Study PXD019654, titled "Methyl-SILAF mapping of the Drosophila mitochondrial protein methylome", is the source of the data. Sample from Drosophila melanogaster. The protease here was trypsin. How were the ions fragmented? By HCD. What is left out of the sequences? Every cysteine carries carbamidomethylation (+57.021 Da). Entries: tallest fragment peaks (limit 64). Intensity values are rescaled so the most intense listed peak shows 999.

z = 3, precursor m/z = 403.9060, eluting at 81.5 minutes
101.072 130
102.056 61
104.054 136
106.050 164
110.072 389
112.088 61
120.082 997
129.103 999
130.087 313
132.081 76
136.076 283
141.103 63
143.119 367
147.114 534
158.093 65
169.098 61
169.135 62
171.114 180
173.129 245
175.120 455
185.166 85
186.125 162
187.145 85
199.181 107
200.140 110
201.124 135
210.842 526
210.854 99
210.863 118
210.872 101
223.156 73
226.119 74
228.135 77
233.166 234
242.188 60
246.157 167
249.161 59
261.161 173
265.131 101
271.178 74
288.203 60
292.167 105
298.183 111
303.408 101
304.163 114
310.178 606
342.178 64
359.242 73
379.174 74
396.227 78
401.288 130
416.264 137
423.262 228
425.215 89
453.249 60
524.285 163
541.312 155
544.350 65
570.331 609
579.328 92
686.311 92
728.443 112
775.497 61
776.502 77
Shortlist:
#1 AKAVNGVFLYK - very strong, 99%
Modified residues: none
Formula: C58H92N14O14
Cleavages seen: 7 of 10
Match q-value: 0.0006
Species: Drosophila melanogaster
Stretches of unproven order: A1-K2, V4-G6
Peak labels:
147.114  y1 +K
310.178  y2 +Y
423.262  y3 +L
570.331  y4 +F
200.140  b2 +AK
271.178  b3 +A
541.312  b6 +VNG
129.103  y1-18
130.087  y1-17
292.167  y2-18
524.285  b6-17
342.178  int AVNG
120.082  F immonium
136.076  Y immonium